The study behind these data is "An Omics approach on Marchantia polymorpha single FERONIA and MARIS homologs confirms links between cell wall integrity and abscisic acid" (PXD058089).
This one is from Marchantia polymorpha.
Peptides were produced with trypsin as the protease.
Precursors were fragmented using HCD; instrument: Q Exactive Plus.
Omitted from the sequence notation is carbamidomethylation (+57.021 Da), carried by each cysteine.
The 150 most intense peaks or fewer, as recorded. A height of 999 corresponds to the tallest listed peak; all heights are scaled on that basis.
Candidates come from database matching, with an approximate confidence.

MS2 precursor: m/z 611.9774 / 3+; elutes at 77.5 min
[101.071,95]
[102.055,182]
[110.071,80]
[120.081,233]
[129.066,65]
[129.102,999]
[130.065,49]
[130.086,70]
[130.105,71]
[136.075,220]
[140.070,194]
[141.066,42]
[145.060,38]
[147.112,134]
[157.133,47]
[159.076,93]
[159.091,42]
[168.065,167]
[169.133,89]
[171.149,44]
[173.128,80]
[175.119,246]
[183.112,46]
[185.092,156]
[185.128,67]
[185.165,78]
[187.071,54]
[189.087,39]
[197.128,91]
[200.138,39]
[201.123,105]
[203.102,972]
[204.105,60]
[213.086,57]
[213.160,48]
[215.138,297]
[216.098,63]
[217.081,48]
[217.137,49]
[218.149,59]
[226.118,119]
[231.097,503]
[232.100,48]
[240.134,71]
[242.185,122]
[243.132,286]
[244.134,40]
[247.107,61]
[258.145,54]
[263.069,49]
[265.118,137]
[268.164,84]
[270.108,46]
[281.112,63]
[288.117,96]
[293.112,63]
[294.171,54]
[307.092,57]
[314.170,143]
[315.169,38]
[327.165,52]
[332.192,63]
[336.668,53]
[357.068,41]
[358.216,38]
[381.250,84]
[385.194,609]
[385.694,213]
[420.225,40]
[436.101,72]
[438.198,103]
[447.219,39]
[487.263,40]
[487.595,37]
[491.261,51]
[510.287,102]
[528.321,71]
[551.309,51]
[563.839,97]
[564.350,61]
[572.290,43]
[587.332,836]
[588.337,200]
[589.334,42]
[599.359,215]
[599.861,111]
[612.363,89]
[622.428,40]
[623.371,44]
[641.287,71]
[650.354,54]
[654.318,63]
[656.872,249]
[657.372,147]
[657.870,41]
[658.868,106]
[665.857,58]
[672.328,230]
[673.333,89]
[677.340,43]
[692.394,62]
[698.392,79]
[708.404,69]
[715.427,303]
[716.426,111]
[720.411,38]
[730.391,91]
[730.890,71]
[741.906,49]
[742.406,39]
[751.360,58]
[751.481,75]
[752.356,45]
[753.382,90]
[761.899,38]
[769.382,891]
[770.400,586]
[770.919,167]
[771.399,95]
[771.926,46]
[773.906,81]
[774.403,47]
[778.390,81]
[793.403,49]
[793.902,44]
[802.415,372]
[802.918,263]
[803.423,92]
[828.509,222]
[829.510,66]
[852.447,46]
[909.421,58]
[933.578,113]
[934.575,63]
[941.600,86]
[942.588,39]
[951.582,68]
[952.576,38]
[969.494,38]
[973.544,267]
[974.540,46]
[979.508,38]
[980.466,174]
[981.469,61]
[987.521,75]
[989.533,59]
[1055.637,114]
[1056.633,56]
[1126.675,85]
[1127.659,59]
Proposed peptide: TEGSM(ox)DAANLLKPMLAR (very strong, 99%)
Formula: C76H132N22O26S2
Calculated mass: 1832.9125 Da
Precursor mass error: -1.1 ppm
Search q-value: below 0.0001
Neutral mass: 1832.910 Da
Assigned peaks: 175.119 is y1; 587.332 is y5; 294.171 is y5++; 715.427 is y6; 358.216 is y6++; 828.509 is y7; 941.600 is y8; 1055.637 is y9; 528.321 is y9++; 1126.675 is y10; 563.839 is y10++; 599.359 is y11++; 656.872 is y12++; 730.391 is y13++; 773.906 is y14++; 802.415 is y15++; 231.097 is b2; 288.117 is b3; 698.392 is y13-CH4SO++; 741.906 is y14-CH4SO++; 213.086 is b2-H2O; 270.108 is b3-H2O; 203.102 is a2; 102.055 is E immonium; 204.105 is a2 isotope; 232.100 is b2 isotope; 588.337 is y5 isotope; 599.861 is y11++ isotope; 657.372 is y12++ isotope; 657.870 is y12++ 2nd isotope; 716.426 is y6 isotope; 730.890 is y13++ isotope; 742.406 is y14-CH4SO++ isotope; 774.403 is y14++ isotope; 802.918 is y15++ isotope; 803.423 is y15++ 2nd isotope; 829.510 is y7 isotope; 1056.633 is y9 isotope
Likely also present: LKPVAIELSLPPQDGQK [z=3] - 147.112 is y1; 242.185 is b2; 332.192 is y3; 447.219 is y4; 622.428 is b6; 672.328 is y6; 769.382 is y7; 951.582 is b9; 969.494 is y9